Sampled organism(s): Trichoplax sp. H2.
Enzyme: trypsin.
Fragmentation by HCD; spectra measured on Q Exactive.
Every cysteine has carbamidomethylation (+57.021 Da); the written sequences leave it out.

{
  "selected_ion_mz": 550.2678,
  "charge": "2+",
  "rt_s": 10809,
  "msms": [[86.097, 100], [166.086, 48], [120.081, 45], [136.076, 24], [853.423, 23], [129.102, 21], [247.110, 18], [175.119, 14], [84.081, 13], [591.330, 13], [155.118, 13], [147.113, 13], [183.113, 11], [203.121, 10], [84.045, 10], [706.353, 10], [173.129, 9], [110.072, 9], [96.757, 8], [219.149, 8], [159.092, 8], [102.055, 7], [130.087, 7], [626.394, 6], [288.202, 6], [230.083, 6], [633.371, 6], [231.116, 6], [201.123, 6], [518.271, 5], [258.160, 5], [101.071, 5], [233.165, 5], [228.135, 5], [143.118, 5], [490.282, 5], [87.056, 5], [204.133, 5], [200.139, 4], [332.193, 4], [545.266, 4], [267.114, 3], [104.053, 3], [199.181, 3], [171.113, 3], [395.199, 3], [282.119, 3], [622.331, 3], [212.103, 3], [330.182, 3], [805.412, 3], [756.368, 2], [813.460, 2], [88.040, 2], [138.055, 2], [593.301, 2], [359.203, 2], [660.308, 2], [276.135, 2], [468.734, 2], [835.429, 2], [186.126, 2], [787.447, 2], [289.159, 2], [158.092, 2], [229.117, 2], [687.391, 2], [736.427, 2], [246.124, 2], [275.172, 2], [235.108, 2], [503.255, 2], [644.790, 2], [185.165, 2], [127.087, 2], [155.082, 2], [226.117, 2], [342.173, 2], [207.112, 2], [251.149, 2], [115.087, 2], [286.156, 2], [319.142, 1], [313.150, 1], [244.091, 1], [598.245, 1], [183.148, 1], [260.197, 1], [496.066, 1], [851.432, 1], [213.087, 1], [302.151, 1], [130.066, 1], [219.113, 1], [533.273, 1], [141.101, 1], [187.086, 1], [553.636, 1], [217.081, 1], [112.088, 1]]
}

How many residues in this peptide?
A total of 9 residues.

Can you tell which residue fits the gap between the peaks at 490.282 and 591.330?
Gap: 101.048 | Match: threonine (T) | Residue mass: 101.048

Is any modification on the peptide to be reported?
Yes, the peptide carries oxidation on M2.

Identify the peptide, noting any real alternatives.
- VM[+15.9949]FDTAMLR - very high, 99%

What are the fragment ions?
86.097 (L/I immonium), 120.081 (F immonium), 853.423 (y7), 247.110 (b2), 175.119 (y1), 591.330 (y5), 183.113 (b2-64), 706.353 (y6), 288.202 (y2), 518.271 (prec-64^2), 490.282 (y4), 104.053 (M immonium), 330.182 (b3-64), 88.040 (D immonium), 835.429 (y7-18), 158.092 (y1-17), 219.113 (a2), 112.088 (R-17 immonium)
Probably mixed in: GSHLINLGTYNFGAGK [z=3] - 147.113 (y1), 204.133 (y2), 275.172 (y3), 282.119 (b3), 332.193 (y4), 593.301 (y6), 622.331 (b6), 756.368 (y7)